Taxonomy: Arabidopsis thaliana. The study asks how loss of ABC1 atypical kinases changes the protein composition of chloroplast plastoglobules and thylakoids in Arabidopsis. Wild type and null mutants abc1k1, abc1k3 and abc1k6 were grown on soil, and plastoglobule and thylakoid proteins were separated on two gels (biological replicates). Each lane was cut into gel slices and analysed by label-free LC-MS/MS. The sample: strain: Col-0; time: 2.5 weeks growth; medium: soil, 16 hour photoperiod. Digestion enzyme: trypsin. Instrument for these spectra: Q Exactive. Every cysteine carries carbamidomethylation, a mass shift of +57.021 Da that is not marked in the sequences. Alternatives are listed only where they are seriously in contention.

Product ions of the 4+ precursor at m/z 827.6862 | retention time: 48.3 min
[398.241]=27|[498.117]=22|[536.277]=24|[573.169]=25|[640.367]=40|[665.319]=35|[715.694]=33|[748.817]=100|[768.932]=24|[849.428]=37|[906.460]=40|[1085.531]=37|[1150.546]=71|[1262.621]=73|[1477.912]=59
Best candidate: GNILELGPENASQVILSNPVLNEGALEELM[Oxidation]K
Match probability: 60%
Measured neutral mass: 3306.716 Da
Peaks accounted for:
[398.241]=27 b4|[498.117]=22 ?|[536.277]=24 y4|[573.169]=25 ?|[640.367]=40 b6|[665.319]=35 y5|[715.694]=33 ?|[748.817]=100 ?|[768.932]=24 ?|[849.428]=37 ?|[906.460]=40 y8|[1085.531]=37 ?|[1150.546]=71 ?|[1262.621]=73 y11|[1477.912]=59 ?